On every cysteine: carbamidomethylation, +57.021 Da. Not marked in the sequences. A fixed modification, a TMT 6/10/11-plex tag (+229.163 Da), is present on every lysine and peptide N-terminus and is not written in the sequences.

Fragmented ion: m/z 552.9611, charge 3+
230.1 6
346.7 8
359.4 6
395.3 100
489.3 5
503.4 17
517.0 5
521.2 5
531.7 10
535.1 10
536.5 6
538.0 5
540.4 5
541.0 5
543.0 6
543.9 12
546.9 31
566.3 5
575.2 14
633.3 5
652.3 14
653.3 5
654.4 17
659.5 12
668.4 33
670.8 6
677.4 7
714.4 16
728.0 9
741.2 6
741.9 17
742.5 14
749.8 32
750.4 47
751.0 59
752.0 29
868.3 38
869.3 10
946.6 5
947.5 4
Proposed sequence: SKDSEGSWFR [99%]
Molecular formula: C68[13C]8H115N17[15N]2O22
Error: -3.5 ppm
Bond coverage: 7 of 9
Source protein: Nipsnap homolog 1 (Nipsnap1, A0A8I6ALY8)
Position in protein: 66-75
Taxon: Rattus norvegicus
Residues whose order the peaks leave open: K2-D3, S4-E5
Interpreted peaks: b3^2+ at 395.3, b5^2+ at 503.4, b6^2+ at 531.7, precursor-H2O^3+ at 546.9, b7-H2O^2+ at 566.3, b7^2+ at 575.2, y5 at 652.3, y5 13C at 653.3, b8-H2O^2+ at 659.5, b8^2+ at 668.4, y9^2+ at 670.8, b9^2+ at 741.9, y7 at 868.3, y7 13C at 869.3

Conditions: The sample was sourced from Rattus norvegicus. Proteins were proteolysed with trypsin. Mass spectrometer Orbitrap Fusion Lumos, fragmentation CID. The fragment scans are low resolution (about ±0.5 m/z).